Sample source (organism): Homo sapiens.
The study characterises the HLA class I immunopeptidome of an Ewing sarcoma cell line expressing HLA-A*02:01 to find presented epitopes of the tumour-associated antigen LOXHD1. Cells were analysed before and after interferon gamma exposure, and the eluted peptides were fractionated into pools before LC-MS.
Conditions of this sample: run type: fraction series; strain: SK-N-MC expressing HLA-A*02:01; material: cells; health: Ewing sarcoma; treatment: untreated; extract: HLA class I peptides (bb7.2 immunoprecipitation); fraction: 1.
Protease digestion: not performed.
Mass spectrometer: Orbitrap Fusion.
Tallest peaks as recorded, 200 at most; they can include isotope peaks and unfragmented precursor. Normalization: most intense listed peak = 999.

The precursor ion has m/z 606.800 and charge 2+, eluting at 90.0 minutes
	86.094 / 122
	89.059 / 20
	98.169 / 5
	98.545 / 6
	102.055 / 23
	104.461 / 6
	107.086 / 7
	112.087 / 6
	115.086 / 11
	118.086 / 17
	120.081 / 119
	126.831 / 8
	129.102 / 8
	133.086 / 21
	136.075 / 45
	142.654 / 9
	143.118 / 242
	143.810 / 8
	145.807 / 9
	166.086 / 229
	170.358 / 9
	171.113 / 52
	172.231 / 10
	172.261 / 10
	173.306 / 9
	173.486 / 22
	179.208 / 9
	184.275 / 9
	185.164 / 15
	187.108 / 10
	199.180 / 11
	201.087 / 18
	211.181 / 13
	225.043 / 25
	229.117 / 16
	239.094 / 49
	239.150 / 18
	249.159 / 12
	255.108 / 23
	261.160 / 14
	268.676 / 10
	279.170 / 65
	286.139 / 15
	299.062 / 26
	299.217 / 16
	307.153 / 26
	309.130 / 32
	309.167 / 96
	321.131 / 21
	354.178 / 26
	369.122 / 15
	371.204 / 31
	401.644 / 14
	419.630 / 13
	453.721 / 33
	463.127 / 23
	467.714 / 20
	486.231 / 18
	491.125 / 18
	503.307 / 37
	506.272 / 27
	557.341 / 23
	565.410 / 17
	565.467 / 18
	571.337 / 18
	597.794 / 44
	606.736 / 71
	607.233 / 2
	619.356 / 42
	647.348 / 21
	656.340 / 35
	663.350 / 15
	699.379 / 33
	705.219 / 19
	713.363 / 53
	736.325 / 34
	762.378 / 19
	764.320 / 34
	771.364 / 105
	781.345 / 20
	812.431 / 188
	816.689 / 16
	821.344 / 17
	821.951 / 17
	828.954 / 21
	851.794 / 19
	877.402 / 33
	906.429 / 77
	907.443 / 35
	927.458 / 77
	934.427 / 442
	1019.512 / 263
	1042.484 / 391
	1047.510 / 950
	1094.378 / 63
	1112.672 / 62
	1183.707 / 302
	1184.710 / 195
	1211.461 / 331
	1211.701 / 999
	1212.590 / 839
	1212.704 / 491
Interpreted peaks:
y1 +F 166.086
y2 +L 279.170
y5 +RDY 713.363
y6 +V 812.431
y7 +D 927.458
y8 +D 1042.484
b2 +GI 171.113
b3 +D 286.139
b6 +DVR 656.340
b7 +D 771.364
b8 +Y 934.427
b8^2+ 467.714
b9 +L 1047.510
y2-H2O 261.160
a2 143.118
a8 906.429
a9 1019.512
precursor-H2O^2+ 597.794
precursor 1212.590
ID internal 229.117
DVR internal 371.204
DDVR internal 486.231
imm(L/I) 86.094
imm(R-NH3) 112.087
imm(F) 120.081
imm(Y) 136.075
Matches:
  GIDDVRDYLF (confidence 0.99)
Elemental formula: C55H81N13O18
Bond coverage: 8 of 9
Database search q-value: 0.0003
From protein: Cap-specific mRNA (nucleoside-2'-O-)-methyltransferase 1 (CMTR1, Q8N1G2)
Taxon: Homo sapiens